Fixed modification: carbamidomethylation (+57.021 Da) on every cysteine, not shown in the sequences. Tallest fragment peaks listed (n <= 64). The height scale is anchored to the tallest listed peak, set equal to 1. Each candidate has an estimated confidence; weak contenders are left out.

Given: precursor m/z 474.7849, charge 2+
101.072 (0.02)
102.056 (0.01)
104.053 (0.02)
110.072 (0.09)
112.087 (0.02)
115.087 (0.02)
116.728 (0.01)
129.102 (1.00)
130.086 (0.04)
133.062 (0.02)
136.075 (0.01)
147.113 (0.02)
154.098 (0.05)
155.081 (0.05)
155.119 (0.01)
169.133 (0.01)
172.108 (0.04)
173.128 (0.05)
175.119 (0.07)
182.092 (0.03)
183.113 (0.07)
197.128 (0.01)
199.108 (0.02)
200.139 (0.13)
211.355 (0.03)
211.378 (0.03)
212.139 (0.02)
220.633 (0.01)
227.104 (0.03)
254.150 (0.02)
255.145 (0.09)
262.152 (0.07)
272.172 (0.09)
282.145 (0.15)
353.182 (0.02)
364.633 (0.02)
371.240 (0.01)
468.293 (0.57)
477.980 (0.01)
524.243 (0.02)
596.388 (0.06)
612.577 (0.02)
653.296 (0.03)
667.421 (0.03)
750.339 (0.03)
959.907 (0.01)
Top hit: [-17.0265]-QVAAKPVPR (0.99)
Monoisotopic mass: 947.5553 Da | Share of listed intensity explained: 38% | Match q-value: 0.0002 | Order not fixed by the main ion series: Q1-A3
Ions assigned:
175.119 y1 +R
272.172 y2 +P
371.240 y3 +V
468.293 y4 +P
596.388 y5 +K
667.421 y6 +A
282.145 b3 +[-17.0265]-QVA
353.182 b4 +A
255.145 y2-NH3
183.113 a2
254.150 a3
101.072 imm. Q
112.087 imm. R-NH3

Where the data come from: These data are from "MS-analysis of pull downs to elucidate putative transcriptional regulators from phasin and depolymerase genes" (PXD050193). The sample derives from Cupriavidus necator H16. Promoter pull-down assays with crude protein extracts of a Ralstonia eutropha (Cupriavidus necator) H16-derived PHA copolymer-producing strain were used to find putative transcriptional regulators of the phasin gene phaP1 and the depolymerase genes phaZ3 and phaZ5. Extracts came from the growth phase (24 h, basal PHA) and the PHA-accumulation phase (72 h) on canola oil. The sample: strain: Re2058/pCB113 (derived from H16); material: promoter pull-down eluate from crude protein extract; medium: mineral salts medium with canola oil and urea; treatment: promoter DNA pull-down. Protease for the digest: trypsin. Recorded on Q Exactive HF. Fragments with a clear isotope pattern were recalculated as singly charged ions.